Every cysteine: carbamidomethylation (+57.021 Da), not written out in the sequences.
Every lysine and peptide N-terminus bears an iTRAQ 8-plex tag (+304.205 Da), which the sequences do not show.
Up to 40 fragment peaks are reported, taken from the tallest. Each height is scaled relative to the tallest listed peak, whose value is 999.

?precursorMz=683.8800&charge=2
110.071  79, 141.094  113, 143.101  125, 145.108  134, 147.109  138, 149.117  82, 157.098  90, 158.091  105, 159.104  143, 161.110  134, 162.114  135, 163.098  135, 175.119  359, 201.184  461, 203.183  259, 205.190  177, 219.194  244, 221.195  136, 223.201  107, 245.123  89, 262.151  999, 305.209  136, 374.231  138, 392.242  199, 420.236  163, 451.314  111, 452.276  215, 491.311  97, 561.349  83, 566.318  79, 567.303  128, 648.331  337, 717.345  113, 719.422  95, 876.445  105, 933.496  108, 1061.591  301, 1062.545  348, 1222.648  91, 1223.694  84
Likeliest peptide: SVLDASLDSR
Estimated confidence: high
Monoisotopic mass: 1365.7407 Da; Bond coverage: 5 of 9; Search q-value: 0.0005; Taxon: Phaeodactylum tricornutum; Neutral mass: 1365.745 Da
Peak annotations: 158.091 y1-NH3, 175.119 y1, 245.123 y2-NH3, 262.151 y2, 392.242 b1, 491.311 b2, 648.331 y6, 719.422 b4, 876.445 y8

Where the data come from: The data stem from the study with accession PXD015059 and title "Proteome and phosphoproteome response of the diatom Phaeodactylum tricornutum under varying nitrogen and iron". This one is from Phaeodactylum tricornutum. Recorded for this sample: material: cells. enzyme=trypsin. Data were collected on LTQ Orbitrap Velos.